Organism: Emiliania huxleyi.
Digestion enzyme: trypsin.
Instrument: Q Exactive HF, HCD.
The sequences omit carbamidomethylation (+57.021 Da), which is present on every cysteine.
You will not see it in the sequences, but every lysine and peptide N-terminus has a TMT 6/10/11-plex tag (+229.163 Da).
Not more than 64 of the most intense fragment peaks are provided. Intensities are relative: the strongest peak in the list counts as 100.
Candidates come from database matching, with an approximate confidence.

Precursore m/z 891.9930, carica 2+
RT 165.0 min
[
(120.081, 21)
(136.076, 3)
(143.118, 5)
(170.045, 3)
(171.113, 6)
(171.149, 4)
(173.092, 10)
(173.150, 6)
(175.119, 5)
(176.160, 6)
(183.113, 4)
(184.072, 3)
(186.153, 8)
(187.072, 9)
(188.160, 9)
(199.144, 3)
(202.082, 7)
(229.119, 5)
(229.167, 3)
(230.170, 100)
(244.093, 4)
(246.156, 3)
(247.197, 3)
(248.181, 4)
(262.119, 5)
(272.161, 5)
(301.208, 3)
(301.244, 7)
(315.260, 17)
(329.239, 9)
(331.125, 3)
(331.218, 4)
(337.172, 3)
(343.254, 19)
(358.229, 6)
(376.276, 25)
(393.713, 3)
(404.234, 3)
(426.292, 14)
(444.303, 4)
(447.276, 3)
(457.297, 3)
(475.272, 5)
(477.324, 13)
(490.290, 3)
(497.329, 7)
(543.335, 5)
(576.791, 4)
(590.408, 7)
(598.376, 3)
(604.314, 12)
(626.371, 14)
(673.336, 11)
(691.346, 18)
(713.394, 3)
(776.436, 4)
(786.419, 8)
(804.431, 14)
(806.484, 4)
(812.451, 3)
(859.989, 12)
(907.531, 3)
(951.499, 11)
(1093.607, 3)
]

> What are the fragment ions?
376.276 → y1 +K
477.324 → y2 +T
590.408 → y3 +I
806.484 → y5 +SE
907.531 → y6 +T
1093.607 → y7 +W
343.254 → b1 +L
490.290 → b2 +M(+15.99)
426.292 → b2-64
497.329 → b3-64
626.371 → b4-64
812.451 → b5-64
315.260 → a1
859.989 → precursor-64^2
230.170 → tag ion

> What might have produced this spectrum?
LM(+15.99)AEWTSEITK 99%

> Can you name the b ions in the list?
b1 and b2.

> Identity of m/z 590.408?
m/z 590.408 is labelled y3, which refers to the last 3 residues (ITK), charge 1+.

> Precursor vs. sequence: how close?
Using the theoretical m/z of 891.9892, one obtains an error of +4.2 ppm.

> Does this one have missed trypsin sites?
Zero missed sites.